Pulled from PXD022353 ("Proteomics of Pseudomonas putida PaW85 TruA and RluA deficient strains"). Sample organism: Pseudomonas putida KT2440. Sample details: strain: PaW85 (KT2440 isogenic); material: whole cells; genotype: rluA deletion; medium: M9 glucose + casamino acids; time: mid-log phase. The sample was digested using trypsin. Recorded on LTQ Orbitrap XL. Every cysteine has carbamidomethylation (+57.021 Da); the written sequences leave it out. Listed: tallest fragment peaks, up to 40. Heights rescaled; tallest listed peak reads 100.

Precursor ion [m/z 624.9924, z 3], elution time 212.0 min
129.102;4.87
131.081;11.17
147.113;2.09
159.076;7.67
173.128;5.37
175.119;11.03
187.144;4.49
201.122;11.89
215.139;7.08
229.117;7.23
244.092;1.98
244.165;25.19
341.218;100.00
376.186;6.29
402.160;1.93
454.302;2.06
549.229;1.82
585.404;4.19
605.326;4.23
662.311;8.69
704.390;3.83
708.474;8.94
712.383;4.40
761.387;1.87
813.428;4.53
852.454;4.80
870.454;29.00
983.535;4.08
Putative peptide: SAQDFLVELGTEELPPK (0.99)
Modified residues: none
Elemental formula: C84H133N19O29
Calculated mass: 1871.9517 Da
Mass error: +2.0 ppm
Intensity explained: 83%
Backbone bonds with an ion: 13 of 16
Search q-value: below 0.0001
Organism: Pseudomonas putida
Neutral mass: 1871.955 Da
Assignments: 129.102 y(1)-H2O | 131.081 a(2) | 147.113 y(1) | 159.076 b(2) | 201.122 int VE-CO | 229.117 int VE | 244.092 int QD | 244.165 y(2) | 341.218 y(3) | 376.186 int DFL | 402.160 b(4) | 454.302 y(4) | 549.229 b(5) | 662.311 b(6) | 712.383 y(6) | 761.387 b(7) | 813.428 y(7) | 852.454 y(8)-H2O | 870.454 y(8) | 983.535 y(9)